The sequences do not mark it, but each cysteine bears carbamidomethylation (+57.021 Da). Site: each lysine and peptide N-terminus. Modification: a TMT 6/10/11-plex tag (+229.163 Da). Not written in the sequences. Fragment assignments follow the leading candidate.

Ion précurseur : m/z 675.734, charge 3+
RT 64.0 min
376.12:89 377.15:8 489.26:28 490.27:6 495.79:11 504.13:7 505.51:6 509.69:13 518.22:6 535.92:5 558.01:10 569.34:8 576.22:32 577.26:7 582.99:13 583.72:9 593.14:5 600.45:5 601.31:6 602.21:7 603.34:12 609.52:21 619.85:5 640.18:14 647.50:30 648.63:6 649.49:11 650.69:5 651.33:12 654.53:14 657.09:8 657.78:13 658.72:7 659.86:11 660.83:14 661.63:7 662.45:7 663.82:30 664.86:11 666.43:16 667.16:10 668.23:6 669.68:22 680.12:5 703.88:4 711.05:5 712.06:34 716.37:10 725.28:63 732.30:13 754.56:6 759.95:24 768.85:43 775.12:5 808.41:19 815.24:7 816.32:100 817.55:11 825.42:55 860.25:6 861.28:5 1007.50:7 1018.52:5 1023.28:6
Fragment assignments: y1 +K (376.12) | y2 +L (489.26) | y3 +N (603.34) | y4 +E (732.30) | y6 +FQ (1007.50) | y6^2+ (504.13) | y8^2+ +PL (609.52) | b5 (808.41) | b7 +PL (1018.52) | b7^2+ (509.69) | b8^2+ +F (583.72) | b9^2+ +Q (647.50) | b10^2+ +E (712.06) | b11^2+ +N (768.85) | b12^2+ +L (825.42) | b11-H2O^2+ (759.95) | b12-H2O^2+ (816.32) | p-H2O^3+ (669.68) | y1 13C (377.15) | y2 13C (490.27)
Shortlist:
#1 HLLSQPLFQENLK [99%]
Modified residues: only the fixed ones
Calculated mass: 2024.1824 Da
Protein: ATP-dependent RNA helicase DDX24 (Ddx24, Q9ESV0)
Position in protein: 794-806
Organism: Mus musculus
Measured neutral mass: 2024.180 Da
Order not shown by the fragments: H1-Q5, P6-L7

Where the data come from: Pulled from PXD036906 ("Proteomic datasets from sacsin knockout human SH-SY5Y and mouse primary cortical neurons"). This one is from Mus musculus. Protease: trypsin. Precursor fragmentation: CID. Fragment masses are of low resolution, good to about 0.5 m/z.